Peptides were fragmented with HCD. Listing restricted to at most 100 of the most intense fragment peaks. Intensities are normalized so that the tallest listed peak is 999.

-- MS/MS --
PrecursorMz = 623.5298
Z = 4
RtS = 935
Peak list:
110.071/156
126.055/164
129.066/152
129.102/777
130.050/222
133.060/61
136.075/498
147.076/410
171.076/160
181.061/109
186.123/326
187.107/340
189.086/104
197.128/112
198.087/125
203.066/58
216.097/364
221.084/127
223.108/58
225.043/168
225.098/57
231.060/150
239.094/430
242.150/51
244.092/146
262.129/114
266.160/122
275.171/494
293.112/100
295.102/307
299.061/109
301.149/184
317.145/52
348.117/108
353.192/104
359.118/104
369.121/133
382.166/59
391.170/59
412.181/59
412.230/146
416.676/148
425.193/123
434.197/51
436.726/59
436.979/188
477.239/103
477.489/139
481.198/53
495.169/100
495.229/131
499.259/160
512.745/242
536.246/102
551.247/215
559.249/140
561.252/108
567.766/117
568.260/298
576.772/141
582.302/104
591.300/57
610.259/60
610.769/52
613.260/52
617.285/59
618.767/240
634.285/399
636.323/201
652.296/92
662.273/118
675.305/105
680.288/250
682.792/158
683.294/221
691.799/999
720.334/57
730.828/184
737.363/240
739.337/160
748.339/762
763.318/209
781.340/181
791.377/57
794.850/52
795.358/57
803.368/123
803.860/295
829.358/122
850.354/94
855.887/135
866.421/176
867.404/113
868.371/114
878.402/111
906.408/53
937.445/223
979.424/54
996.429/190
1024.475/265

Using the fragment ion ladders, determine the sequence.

The neutral mass calculated from the precursor m/z 623.5298 and charge 4+ is 2490.090 Da.

y ions: C-terminus first, starting mass water plus a proton (19.018):
y1 147.076: +128.058 = Q
y2 275.171: +128.095 = K
y3 412.230: +137.059 = H
y4 499.259: +87.029 = S
y5 636.323: +137.064 = H
y6 737.363: +101.040 = T
y7 866.421: +129.058 = E
y8 937.445: +71.024 = A
y9 1024.475: +87.030 = S
From the last y ion to the whole peptide (MH+): 1466.62 = a stretch that the mass alone does not identify

b series (read from the N-terminus; start 1.007, a proton):
b2 186.123: +185.116 = a mass that would fit G + K
b3 301.149: +115.026 = D
b5 551.247: +250.098 = a mass that would fit S + Y
b6 680.288: +129.041 = E
b7 781.340: +101.052 = T
b8 868.371: +87.031 = S
b9 996.429: +128.058 = Q

The complement of y 1024.475 lies 471.20 from b 996.429: a stretch that the mass alone does not identify

That gives <185.116>D<250.098>ETSQ<471.20>SAETHSHKQ; these steps do not settle the rest.

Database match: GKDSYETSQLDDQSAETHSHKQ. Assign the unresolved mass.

185.116: GK, 185.116 by calculation
250.098: SY, 250.095 by calculation
471.20: LDDQ, 471.197 by calculation
Total: 2490.090 Da calculated, 2490.090 Da from the precursor.

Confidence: confident
Matched peaks: imm. H at 110.07 | y1-H2O at 129.07 | y1-NH3 at 130.05 | imm. Y at 136.08 | y1 at 147.08 | TS-H2O internal at 171.08 | b2 at 186.12 | TS internal at 189.09 | SQ-H2O internal at 198.09 | DS internal at 203.07 | SQ internal at 216.10 | HS internal at 225.10 | DD internal at 231.06 | QL internal at 242.15 | DQ internal at 244.09 | HK internal at 266.16 | y2 at 275.17 | YE internal at 293.11 | b3 at 301.15 | TSQ internal at 317.15 | SHK internal at 353.19 | DDQ internal at 359.12 | b7-H2O²⁺ at 382.17 | b7²⁺ at 391.17 | y3 at 412.23 | y7-NH3²⁺ at 425.19 | DSYE internal at 495.17 | y4 at 499.26 | y9²⁺ at 512.75 | b5 at 551.25 | y10-H2O²⁺ at 567.77 | y10-NH3²⁺ at 568.26 | y10²⁺ at 576.77 | y11²⁺ at 634.29 | y5 at 636.32 | a6 at 652.30 | b6-H2O at 662.27 | b6 at 680.29 | y12-H2O²⁺ at 682.79 | y12-NH3²⁺ at 683.29 | y12²⁺ at 691.80 | y6-NH3 at 720.33 | y6 at 737.36 | y13-H2O²⁺ at 739.34 | y13²⁺ at 748.34 | b7-H2O at 763.32 | b7 at 781.34 | y14-H2O²⁺ at 803.37 | y14-NH3²⁺ at 803.86 | b8-H2O at 850.35 | y15²⁺ at 855.89 | y7 at 866.42 | b8 at 868.37 | y16²⁺ at 906.41 | y8 at 937.45 | b9 at 996.43 | y9 at 1024.48